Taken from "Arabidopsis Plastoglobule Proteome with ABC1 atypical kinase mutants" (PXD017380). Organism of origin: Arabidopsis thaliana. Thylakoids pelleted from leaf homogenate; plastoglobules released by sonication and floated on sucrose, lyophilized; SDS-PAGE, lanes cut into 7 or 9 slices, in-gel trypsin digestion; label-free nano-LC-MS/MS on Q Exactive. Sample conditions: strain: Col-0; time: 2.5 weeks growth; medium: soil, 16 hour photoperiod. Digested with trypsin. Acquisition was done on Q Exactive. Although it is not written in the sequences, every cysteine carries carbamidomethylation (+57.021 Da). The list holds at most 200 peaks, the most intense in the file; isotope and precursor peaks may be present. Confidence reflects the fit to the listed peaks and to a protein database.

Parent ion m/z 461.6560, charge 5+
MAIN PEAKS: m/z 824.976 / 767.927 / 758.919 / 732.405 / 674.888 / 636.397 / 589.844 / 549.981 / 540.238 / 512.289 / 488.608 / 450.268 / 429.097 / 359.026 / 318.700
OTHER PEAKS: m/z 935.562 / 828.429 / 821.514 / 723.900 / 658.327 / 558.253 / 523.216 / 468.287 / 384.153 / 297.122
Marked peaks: 636.397 y(5), 318.700 y(5)^2, 821.514 y(7), 935.562 y(8), 468.287 y(8)^2, 589.844 y(10)^2, 674.888 y(12)^2, 450.268 y(12)^3, 732.405 y(13)^2, 488.608 y(13)^3, 767.927 y(14)^2, 512.289 y(14)^3, 549.981 y(15)^3, 558.253 b(6), 723.900 y(13)-17^2, 758.919 y(14)-18^2, 297.122 b(3)-18, 384.153 b(4)-18, 540.238 b(6)-18
Peptide call: EGQSVGVIADGIDKNGKPHKVR
Match probability: 0.90
Alternative assignments: -
Mods: none | Elemental formula: C98H166N32O32 | Theoretical neutral mass: 2303.2346 Da | Cleavages seen: 9 of 21 | Residues the ladder does not order: E1-G6, G11-I12, D13-K14, G16-K17, P18-R22